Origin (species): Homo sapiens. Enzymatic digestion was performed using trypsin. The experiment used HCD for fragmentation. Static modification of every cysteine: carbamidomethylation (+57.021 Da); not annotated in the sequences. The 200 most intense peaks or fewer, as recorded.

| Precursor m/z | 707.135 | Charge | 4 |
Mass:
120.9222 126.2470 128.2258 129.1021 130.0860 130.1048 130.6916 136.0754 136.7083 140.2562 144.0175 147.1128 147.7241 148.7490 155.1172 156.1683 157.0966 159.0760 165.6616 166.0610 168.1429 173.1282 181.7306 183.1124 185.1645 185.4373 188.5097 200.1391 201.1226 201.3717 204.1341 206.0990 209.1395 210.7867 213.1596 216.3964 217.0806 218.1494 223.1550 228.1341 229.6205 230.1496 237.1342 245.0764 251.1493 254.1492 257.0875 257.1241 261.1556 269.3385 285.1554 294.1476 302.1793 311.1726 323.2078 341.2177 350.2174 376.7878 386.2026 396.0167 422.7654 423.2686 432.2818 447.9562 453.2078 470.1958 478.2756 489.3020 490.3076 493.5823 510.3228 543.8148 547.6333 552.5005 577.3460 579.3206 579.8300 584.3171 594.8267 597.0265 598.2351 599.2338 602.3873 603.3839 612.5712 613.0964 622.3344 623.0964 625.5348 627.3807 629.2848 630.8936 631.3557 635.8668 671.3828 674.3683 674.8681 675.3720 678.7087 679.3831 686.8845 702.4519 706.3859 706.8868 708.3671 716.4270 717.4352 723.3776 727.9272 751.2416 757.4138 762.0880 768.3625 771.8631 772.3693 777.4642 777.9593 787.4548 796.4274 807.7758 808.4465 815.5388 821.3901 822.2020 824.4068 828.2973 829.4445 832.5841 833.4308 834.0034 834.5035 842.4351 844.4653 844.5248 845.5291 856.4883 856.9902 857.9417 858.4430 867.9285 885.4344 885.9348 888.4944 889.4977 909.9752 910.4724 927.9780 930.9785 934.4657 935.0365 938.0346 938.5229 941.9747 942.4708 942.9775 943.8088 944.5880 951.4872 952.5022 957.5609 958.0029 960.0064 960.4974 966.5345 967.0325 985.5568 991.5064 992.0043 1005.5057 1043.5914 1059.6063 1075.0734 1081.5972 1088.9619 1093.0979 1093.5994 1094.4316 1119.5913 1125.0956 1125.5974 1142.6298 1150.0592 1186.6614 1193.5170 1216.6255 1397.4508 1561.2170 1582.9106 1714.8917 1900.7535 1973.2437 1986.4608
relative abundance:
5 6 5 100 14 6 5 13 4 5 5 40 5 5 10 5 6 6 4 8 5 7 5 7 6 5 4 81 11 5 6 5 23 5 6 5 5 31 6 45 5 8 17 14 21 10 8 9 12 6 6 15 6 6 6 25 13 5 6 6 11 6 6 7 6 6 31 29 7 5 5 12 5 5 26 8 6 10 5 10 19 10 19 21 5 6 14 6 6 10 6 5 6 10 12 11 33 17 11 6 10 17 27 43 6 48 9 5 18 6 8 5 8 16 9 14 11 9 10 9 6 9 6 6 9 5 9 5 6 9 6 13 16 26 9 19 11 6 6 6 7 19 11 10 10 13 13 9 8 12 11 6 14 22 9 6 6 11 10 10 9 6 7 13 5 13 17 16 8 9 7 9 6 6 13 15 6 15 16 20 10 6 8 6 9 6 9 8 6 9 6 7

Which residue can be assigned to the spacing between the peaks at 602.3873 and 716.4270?
Subtraction gives 114.0397, which matches the residue mass of asparagine (N) (114.0429).

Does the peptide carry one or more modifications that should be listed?
Yes. What should be reported: oxidation on M12.

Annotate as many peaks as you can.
{"147.1128": "y1 +K", "218.1494": "y2 +A", "432.2818": "y4 +TI", "489.3020": "y5 +G", "602.3873": "y6 +L", "716.4270": "y7 +N", "844.5248": "y8 +K", "422.7654": "y8++", "888.4944": "y16++", "966.5345": "y18++ +GV", "1125.0956": "y21++ +TDT", "228.1341": "b2 +NL", "341.2177": "b3 +L", "478.2756": "b4 +H", "577.3460": "b5 +V", "951.4872": "b9", "885.4344": "b16++", "941.9747": "b17++ +L", "991.5064": "b18++ +V", "129.1021": "y1-H2O", "130.0860": "y1-NH3", "201.1226": "y2-NH3", "777.4642": "y14-H2O++", "856.4883": "y16-CH4SO++", "1093.0979": "y21-CH4SO++", "323.2078": "b3-H2O", "934.4657": "b9-NH3", "200.1391": "a2", "285.1554": "int(NLG)", "350.2174": "int(LHV)", "386.2026": "int(NLGT)", "453.2078": "int(HVTD)", "130.1048": "y1-H2O isotope", "423.2686": "y8++ isotope", "490.3076": "y5 isotope", "717.4352": "y7 isotope", "777.9593": "y14-H2O++ isotope", "845.5291": "y8 isotope", "856.9902": "y16-CH4SO++ isotope", "942.4708": "b17++ isotope", "942.9775": "b17++ 2nd isotope", "967.0325": "y18++ isotope", "992.0043": "b18++ isotope", "1093.5994": "y21-CH4SO++ isotope", "1125.5974": "y21++ isotope"}

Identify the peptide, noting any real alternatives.
NLLHVTDTGVGM[+15.9949]TREELVKNLGTIAK [0.99]